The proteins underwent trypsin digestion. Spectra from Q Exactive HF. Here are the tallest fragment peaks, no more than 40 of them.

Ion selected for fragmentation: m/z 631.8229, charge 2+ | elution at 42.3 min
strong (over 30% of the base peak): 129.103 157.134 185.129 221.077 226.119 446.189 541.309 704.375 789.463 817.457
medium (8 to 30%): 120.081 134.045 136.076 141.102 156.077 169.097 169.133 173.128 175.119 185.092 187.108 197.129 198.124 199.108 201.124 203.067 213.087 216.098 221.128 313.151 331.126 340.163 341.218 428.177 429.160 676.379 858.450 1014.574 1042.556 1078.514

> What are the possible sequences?
ALAERYLPQSD (confidence 99%)

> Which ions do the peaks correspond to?
y1: 134.045
y2: 221.077
y4: 446.189
y9: 1078.514
b2: 185.129
b5: 541.309
b6: 704.375
b7: 817.457
y2-H2O: 203.067
y3-H2O: 331.126
y4-H2O: 428.177
y4-NH3: 429.160
a2: 157.134
a6: 676.379
a7: 789.463
PQ-CO internal: 198.124
QS internal: 216.098
PQ internal: 226.119
PQS internal: 313.151
Imm-Y: 136.076

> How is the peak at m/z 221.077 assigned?
What appears at m/z 221.077 is y2, namely the last 2 residues (SD), charge 1+.

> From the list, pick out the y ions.
y1, y2, y4 and y9.

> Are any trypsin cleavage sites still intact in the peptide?
Cleavage did not occur after R5; the total is 1.